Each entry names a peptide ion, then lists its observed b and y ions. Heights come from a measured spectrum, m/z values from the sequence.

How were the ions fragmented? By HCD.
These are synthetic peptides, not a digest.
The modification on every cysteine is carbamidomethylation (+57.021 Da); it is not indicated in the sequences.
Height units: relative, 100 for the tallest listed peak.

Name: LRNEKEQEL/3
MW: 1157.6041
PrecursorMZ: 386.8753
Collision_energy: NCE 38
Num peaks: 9
132.10 44 y1
270.19 21 b2
321.19 3 b5²⁺
384.24 22 b3
385.71 18 b6²⁺
449.74 3 b7²⁺
513.28 100 b4
641.37 25 b5
770.42 8 b6

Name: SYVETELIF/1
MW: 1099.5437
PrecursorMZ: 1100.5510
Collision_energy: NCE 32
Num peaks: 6
251.10 100 b2
350.17 84 b3
479.21 50 b4
580.26 21 b5
709.30 37 b6
822.39 11 b7

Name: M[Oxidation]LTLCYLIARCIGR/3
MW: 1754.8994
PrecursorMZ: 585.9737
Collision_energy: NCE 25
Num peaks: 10
261.13 18 b2
362.17 5 b3
366.70 2 y6²⁺
423.24 3 y7²⁺
479.78 4 y8²⁺
561.32 11 y9²⁺
641.33 24 y10²⁺
697.87 34 y11²⁺
748.40 100 y12²⁺
804.94 12 y13²⁺

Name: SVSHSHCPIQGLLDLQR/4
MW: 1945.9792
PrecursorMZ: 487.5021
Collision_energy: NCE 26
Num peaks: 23
175.12 3 y1
208.63 2 y3²⁺
266.15 2 y4²⁺
303.18 10 y2
322.69 5 y5²⁺
378.51 2 b10³⁺
397.52 4 b11³⁺
398.16 5 b7²⁺
416.26 21 y3
446.69 3 b8²⁺
503.23 11 b9²⁺
531.29 62 y4
567.26 13 b10²⁺
595.77 100 b11²⁺
635.29 2 b6
644.37 35 y5
652.31 20 b12²⁺
708.86 1 b13²⁺
766.37 5 b14²⁺
795.32 6 b7
814.48 2 y7
1005.46 3 b9
1190.54 1 b11

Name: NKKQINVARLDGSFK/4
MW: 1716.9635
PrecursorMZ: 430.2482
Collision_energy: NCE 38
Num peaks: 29
147.11 100 y1
186.12 31 b3²⁺
243.15 16 b2
250.15 16 b4²⁺
294.18 35 y2
306.70 2 b5²⁺
371.24 10 b3
381.21 8 y3
407.23 5 y11³⁺
411.73 4 y7²⁺
438.23 32 y4
447.25 46 y8²⁺
492.62 1 y13³⁺
496.78 32 y9²⁺
499.30 14 b4
553.26 6 y5
553.80 21 y10²⁺
610.34 7 y11²⁺
666.35 8 y6
669.39 14 b12²⁺
674.37 4 y12²⁺
712.90 2 b13²⁺
738.42 1 y13²⁺
786.44 2 b14²⁺
822.45 2 y7
893.48 10 y8
992.55 3 y9
1106.60 4 y10
1219.68 3 y11

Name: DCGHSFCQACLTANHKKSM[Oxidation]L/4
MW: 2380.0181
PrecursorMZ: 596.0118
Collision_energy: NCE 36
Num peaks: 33
132.10 21 y1
276.06 37 b2
279.09 4 b5²⁺
279.14 18 y2
352.63 21 b6²⁺
366.17 22 y3
380.21 14 y6²⁺
432.64 43 b7²⁺
437.23 11 y7²⁺
440.23 10 y11³⁺
470.15 28 b4
472.75 19 y8²⁺
494.26 36 y4
496.67 20 b8²⁺
523.28 96 y9²⁺
532.19 16 b9²⁺
557.18 38 b5
559.93 3 y14³⁺
579.82 78 y10²⁺
622.36 25 y5
659.83 100 y11²⁺
695.35 70 y12²⁺
704.25 54 b6
759.42 23 y6
839.40 4 y14²⁺
864.28 30 b7
873.46 11 y7
944.50 11 y8
956.45 3 y16²⁺
992.33 11 b8
1045.55 15 y9
1063.37 6 b9
1158.63 4 y10

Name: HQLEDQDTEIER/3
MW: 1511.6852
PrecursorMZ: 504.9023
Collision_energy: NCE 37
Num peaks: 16
175.12 70 y1
254.63 3 b4²⁺
266.12 92 b2
304.16 41 y2
324.17 2 y5²⁺
379.21 48 b3
417.25 100 y3
508.25 45 b4
546.29 73 y4
605.27 14 b10²⁺
623.28 43 b5
647.34 71 y5
751.34 8 b6
762.36 44 y6
866.36 14 b7
890.42 3 y7